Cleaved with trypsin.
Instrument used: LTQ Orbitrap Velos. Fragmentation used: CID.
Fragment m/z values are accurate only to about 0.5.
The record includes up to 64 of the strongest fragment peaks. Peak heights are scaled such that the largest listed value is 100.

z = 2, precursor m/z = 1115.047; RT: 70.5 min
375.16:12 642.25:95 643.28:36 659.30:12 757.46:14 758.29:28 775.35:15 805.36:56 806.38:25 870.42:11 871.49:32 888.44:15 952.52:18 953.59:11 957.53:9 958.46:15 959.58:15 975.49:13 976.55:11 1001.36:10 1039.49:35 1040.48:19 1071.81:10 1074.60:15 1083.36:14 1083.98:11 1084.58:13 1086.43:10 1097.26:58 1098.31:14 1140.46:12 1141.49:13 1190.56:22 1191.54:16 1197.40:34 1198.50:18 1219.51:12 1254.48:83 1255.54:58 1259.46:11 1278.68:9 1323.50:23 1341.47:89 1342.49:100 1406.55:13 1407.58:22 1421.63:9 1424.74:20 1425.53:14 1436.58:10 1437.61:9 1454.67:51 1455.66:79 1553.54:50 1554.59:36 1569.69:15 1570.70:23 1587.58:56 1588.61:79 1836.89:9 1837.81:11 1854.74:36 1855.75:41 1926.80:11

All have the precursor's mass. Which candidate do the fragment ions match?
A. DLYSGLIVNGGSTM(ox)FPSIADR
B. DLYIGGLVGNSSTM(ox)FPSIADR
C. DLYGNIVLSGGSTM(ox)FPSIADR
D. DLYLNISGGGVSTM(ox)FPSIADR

C, sequence DLYGNIVLSGGSTM(ox)FPSIADR. b and y ions matched to peaks: 9 for A, 9 for B, 14 for C and 7 for D.

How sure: 95%
Interpreted peaks:
y13: 1341.47
y12: 1254.48
y12+i: 1255.54
y7: 805.36
y14: 1454.67
y15: 1553.54
y15+i: 1554.59
y11: 1197.40
b7-NH3: 758.29
y7+i: 806.38
y13-H2O: 1323.50
b14-NH3: 1407.58
y11+i: 1198.50
y8: 952.52
b7: 775.35
b8: 888.44
b9-NH3: 958.46
b9: 975.49
b14-H2O: 1406.55
y10: 1140.46
b6-NH3: 659.30
y18: 1837.81
b13-H2O: 1259.46
y8+i: 953.59
b8-H2O: 870.42
y14-H2O: 1436.58
y19^2: 1001.36
b9-H2O: 957.53